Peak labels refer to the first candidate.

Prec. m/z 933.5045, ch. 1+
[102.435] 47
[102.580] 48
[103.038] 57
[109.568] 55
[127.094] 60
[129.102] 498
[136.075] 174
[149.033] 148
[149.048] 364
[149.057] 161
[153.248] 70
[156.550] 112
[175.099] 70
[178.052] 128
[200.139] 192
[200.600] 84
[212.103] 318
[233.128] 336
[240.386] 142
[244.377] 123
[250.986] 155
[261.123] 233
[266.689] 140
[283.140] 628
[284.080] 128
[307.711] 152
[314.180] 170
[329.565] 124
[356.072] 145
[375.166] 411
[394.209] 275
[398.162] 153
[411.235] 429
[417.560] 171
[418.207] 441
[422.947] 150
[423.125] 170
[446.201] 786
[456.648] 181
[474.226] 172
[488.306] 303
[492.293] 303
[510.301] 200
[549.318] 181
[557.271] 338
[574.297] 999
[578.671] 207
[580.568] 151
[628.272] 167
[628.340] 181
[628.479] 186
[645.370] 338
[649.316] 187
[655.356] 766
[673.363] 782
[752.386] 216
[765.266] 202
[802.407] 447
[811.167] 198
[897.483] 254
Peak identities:
- immonium Y, 136.075
- a2, 233.128
- b2, 261.123
- int(PNA), 283.140
- int(NAK), 314.180
- b3, 375.166
- int(PNAK), 411.235
- a4, 418.207
- b4, 446.201
- y4, 488.306
- int(PNAKV), 510.301
- b5-NH3, 557.271
- b5, 574.297
- a6, 645.370
- b6-H2O, 655.356
- b6, 673.363
- b7, 802.407
Candidates, best first:
1. YPNAKVEL - 0.99
Mods: none | Theoretical neutral mass: 932.4967 Da | Share of listed intensity explained: 52% | Bond coverage: 6 of 7 | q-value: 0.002 | From protein: PDZ and LIM domain protein 4 (PDLIM4, P50479) | Organism: Homo sapiens | Stretches of unproven order: Y1-P2

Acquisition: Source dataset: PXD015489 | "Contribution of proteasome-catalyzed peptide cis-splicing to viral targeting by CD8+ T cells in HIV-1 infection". The sample originates from Homo sapiens. Cells lysed, HLA-I complexes immunoprecipitated with W6/32, peptides acid-eluted, RP-HPLC fractionated (odd/even pools without beta2-microglobulin), label-free LC-MS/MS on Orbitrap Fusion Lumos with de novo sequencing. Sample details: strain: C8166; material: T cell line cells; treatment: HIV-1 IIIB infection; extract: HLA class I-bound peptides (W6/32 immunoprecipitation). The samples were not digested with a protease. Spectra from Orbitrap Fusion Lumos.